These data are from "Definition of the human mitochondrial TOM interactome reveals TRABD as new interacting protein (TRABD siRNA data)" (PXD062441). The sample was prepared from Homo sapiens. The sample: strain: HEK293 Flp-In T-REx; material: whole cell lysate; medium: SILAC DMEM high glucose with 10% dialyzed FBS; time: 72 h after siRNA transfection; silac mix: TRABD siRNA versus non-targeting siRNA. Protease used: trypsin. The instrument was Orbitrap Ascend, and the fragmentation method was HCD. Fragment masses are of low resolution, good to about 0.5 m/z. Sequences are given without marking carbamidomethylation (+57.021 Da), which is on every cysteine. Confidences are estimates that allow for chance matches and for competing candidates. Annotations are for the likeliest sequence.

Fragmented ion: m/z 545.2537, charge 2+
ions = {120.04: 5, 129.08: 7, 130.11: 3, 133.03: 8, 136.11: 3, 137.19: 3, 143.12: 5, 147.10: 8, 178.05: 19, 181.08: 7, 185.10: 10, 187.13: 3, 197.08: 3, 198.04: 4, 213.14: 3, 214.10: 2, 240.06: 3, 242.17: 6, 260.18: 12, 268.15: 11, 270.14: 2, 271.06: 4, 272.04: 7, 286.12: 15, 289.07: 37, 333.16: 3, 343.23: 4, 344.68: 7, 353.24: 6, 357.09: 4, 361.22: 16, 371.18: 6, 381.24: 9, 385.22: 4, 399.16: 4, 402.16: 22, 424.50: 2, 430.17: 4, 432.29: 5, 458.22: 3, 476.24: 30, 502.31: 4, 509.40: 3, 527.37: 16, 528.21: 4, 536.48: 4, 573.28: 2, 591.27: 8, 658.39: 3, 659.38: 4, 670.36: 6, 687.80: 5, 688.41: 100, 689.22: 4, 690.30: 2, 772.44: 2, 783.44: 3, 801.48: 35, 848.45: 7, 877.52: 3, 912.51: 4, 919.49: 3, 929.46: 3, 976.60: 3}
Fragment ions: y1 = 185.10, y4 = 476.24, y5 = 591.27, y6 = 688.41, y6^2+ = 344.68, y7 = 801.48, y8 = 929.46, b2 = 289.07, b3 = 402.16, y4-18 = 458.22, y5-18 = 573.28, y6-18 = 670.36, y7-18 = 783.44, y8-17 = 912.51, b2-18 = 271.06, b2-17 = 272.04, b3-17 = 385.22, a1 = 133.03, immonium F = 120.04, y6 isotope = 689.22
What it could be: {"CQLPDGSFR(+10)": "almost certain"}
Theoretical neutral mass: 1088.4948 Da
Precursor error: -1.8 ppm
Matched intensity: 55%
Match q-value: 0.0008
Source protein: U5 small nuclear ribonucleoprotein 200 kDa helicase (SNRNP200, O75643)
Taxon: Homo sapiens
Neutral mass: 1088.493 Da
Residues whose order the peaks leave open: G6-F8